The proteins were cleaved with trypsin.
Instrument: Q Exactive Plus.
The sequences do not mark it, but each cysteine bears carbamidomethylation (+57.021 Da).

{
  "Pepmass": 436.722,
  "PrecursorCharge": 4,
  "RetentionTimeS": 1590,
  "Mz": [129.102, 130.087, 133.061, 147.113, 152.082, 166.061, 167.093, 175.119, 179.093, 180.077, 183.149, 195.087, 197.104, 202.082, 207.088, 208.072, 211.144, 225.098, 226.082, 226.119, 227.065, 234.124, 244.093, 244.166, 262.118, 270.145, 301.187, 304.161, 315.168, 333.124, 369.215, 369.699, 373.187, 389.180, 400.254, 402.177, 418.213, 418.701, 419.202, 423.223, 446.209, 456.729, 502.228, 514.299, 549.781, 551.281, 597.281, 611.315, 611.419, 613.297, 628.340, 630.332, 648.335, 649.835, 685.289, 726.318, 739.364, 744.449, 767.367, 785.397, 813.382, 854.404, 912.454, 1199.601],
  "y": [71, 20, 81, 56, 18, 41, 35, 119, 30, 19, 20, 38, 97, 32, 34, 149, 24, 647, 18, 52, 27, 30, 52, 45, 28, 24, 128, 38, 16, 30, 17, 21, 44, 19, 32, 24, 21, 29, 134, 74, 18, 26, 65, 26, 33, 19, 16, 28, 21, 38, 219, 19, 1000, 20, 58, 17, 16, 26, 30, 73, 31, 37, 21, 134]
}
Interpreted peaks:
y1	175.119
y2	304.161
b3	333.124
a4	418.213
b4	446.209
y7^2+	456.729
y9^2+	549.781
y11^2+	649.835
y5	685.289
y6	813.382
y7	912.454
y10	1199.601
Top candidate: MSNLVTSVVKHDEER
Reliability: 90%
Runners-up: none close
Theoretical neutral mass: 1742.8621 Da; Matched intensity: 12%; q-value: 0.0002; Observed mass: 1742.859 Da; Stretches of unproven order: M1-N3, S7-V8, H11-E13